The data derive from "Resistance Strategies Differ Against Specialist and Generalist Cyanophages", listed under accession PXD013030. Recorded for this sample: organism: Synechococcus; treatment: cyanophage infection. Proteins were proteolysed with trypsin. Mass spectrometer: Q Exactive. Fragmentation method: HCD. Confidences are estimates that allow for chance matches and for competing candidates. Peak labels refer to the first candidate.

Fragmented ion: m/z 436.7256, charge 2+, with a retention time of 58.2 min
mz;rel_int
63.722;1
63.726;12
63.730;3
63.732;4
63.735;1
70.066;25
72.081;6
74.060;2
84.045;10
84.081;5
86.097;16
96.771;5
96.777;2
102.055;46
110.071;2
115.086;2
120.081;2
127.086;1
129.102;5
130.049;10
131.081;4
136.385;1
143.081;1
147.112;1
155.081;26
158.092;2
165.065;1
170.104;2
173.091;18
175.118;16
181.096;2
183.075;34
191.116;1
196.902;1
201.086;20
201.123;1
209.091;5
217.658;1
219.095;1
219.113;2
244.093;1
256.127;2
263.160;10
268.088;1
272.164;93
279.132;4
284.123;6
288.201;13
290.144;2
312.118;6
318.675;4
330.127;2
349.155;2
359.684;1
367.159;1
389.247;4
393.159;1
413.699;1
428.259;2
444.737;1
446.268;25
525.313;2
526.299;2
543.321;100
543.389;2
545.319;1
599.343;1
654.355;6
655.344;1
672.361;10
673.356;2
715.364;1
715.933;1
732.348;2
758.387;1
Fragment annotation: {"Imm-P": 70.066, "Imm-T": 74.060, "Imm-E-H2O": 84.045, "Imm-L/I": 86.097, "a(1)": 102.055, "int. PG-CO": 127.086, "int. PG": 155.081, "y(1)-NH3": 158.092, "a(2)": 173.091, "y(1)": 175.118, "b(2)-H2O": 183.075, "b(2)": 201.086, "int. PGT": 256.127, "y(5)-H2O++": 263.160, "y(5)++": 272.164, "int. EPG": 284.123, "y(2)": 288.201, "b(3)-H2O": 312.118, "b(3)": 330.127, "y(3)": 389.247, "y(4)-H2O": 428.259, "y(4)": 446.268, "y(5)-H2O": 525.313, "y(5)-NH3": 526.299, "y(5)": 543.321, "y(6)-H2O": 654.355, "y(6)": 672.361}
Interpretation: EAEPGTIR
Conf.: very high
Other candidates: none close
Modifications: none | Chemical formula: C36H61N11O14 | Monoisotopic mass: 871.4399 Da | Error: -3.8 ppm | Share of listed intensity explained: 81% | Backbone bonds with an ion: 6 of 7 | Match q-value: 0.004 | Termini: one end was not made by the enzyme